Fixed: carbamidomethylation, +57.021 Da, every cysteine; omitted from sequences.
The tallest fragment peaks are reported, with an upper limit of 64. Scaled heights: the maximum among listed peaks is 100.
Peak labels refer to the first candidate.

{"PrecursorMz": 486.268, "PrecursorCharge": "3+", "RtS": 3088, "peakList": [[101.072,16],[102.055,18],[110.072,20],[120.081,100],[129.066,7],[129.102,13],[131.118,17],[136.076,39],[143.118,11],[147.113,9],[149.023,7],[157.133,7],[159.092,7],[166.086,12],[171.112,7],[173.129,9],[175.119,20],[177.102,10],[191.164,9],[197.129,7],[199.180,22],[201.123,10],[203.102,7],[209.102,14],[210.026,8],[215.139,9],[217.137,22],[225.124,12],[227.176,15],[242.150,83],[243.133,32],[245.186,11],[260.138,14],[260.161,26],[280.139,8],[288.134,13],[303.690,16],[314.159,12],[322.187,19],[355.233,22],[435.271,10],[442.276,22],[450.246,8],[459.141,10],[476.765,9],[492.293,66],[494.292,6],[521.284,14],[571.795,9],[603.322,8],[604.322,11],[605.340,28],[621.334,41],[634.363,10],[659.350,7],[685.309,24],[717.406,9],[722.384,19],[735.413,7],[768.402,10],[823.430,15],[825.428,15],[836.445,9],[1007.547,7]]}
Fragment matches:
175.119 → y1 +R
322.187 → y2 +F
435.271 → y3 +I
492.293 → y4 +G
621.334 → y5 +E
722.384 → y6 +T
823.430 → y7 +T
1007.547 → y9 +AL
242.150 → b2 +LQ
450.246 → b4 +AH
521.284 → b5 +A
634.363 → b6 +L
735.413 → b7 +T
603.322 → y5-18
225.124 → b2-17
717.406 → b7-18
143.118 → internal GI-28
171.112 → internal GI
197.129 → internal LT-18
203.102 → internal TT
209.102 → internal AH
215.139 → internal LT
280.139 → internal AHA
101.072 → immonium Q
102.055 → immonium E
110.072 → immonium H
120.081 → immonium F
Ranking: {"LQAHALTTEGIFR": "high"}
Modified residues: none
Molecular formula: C65H105N19O19
Calculated mass: 1455.7834 Da
Intensity explained: 52%
Cleavages seen: 10 of 12
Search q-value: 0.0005
Species: Homo sapiens
Precursor neutral mass: 1455.782 Da
Specificity: one end was not made by the enzyme

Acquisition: Species: Homo sapiens. Sample details: material: nasal mucosa tissue; clinical group: chronic rhinosinusitis. The proteins were cleaved with trypsin. The fragmentation method was HCD, and the measurements were made on Q Exactive HF.